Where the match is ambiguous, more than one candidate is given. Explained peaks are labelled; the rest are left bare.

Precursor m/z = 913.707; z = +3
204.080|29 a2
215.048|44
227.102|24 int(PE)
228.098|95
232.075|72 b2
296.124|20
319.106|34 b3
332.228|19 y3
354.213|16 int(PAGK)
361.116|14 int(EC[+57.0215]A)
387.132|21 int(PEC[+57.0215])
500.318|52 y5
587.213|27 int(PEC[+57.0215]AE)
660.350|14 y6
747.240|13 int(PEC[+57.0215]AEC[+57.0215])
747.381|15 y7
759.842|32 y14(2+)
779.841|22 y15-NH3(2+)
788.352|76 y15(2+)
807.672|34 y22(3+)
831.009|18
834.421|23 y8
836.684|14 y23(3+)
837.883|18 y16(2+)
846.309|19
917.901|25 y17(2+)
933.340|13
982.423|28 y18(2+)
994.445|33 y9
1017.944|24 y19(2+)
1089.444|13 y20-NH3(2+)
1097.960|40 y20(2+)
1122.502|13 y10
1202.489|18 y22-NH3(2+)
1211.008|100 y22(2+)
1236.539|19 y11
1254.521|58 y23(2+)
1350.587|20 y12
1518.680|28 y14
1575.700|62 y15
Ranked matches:
1. AC[+57.0215]SPEC[+57.0215]AEC[+57.0215]VGPANNQC[+57.0215]SSC[+57.0215]PAGKK 99%
Mods: carbamidomethylation on C2, carbamidomethylation on C6, carbamidomethylation on C9, carbamidomethylation on C17 and carbamidomethylation on C20 | Cleavages seen: 18 of 24 | Neutral mass: 2738.099 Da | Residues the ladder does not order: A1-C2, P4-E5, P12-A13, P21-A22, G23-K25

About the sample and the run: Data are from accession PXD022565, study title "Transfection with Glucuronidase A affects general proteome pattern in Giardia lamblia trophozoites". The sample is from Giardia duodenalis assemblage B. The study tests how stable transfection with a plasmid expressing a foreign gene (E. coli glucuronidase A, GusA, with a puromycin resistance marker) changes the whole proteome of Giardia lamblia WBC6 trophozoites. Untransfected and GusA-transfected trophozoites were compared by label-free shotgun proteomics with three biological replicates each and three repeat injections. Experimental condition: strain: WBC6; material: trophozoites; genotype: wild type (untransfected); medium: modified TYI-S-33. Enzyme: trypsin. Recorded with HCD fragmentation (instrument: Q Exactive HF).